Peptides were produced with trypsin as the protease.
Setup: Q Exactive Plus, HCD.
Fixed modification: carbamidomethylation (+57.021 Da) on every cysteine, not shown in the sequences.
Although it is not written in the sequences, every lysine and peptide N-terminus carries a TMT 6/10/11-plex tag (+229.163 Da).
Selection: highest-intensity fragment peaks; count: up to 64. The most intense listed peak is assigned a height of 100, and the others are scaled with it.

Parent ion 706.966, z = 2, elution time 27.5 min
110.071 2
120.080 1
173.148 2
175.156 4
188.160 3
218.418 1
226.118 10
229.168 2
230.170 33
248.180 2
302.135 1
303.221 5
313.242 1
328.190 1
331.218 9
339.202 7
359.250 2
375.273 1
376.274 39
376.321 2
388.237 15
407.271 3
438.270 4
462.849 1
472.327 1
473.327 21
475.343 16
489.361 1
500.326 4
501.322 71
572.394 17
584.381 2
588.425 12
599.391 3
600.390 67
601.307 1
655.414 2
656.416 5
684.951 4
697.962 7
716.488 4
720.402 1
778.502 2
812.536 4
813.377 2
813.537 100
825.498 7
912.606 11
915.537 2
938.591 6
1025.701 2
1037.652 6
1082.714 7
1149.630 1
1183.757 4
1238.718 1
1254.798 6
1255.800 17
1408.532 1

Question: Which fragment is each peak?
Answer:
226.118: internal-PQ
230.170: tag ion
303.221: a1
331.218: b1
339.202: internal-PQL
359.250: y1-NH3
376.274: y1
388.237: b2
407.271: y5++
438.270: internal-LVPQ
473.327: a3
475.343: y2
501.322: b3
572.394: a4
588.425: y3
600.390: b4
697.962: p-H2O++
716.488: y4
813.537: y5
825.498: b6
912.606: y6
938.591: b7
1025.701: y7
1037.652: b8
1082.714: y8

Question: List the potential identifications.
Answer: TGLVPQLVK (prob. 99%)